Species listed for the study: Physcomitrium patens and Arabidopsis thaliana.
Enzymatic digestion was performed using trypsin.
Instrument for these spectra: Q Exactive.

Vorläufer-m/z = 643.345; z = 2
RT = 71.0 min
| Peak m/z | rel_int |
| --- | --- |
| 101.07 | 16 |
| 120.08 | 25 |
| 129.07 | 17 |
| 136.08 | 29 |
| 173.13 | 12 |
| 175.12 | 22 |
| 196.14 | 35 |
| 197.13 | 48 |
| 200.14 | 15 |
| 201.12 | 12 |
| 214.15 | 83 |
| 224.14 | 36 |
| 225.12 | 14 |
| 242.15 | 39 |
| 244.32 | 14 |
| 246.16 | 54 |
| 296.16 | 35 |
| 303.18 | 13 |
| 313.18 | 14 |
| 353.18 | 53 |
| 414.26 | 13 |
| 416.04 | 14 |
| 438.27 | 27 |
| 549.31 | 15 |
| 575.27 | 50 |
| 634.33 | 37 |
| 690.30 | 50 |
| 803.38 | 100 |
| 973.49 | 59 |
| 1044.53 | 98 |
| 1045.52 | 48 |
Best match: QLAGLLDEAEAR (prob. 90%)
Modifications: none | Elemental formula: C54H92N16O20 | Intensity explained: 71% | Bond coverage: 7 of 11 | Observed mass: 1284.675 Da | Order taken from the database: Q1-L2, G4-L5, E8-E10
Labelled peaks: 101.07: a1+, 129.07: int AG, 175.12: y1+, 214.15: a2+, 224.14: b2-H2O+, 225.12: b2-NH3+, 242.15: b2+, 246.16: y2+, 296.16: b3-NH3+, 313.18: b3+, 353.18: b4-NH3+, 575.27: y5+, 634.33: p-H2O++, 690.30: y6+, 803.38: y7+, 973.49: y9+, 1044.53: y10+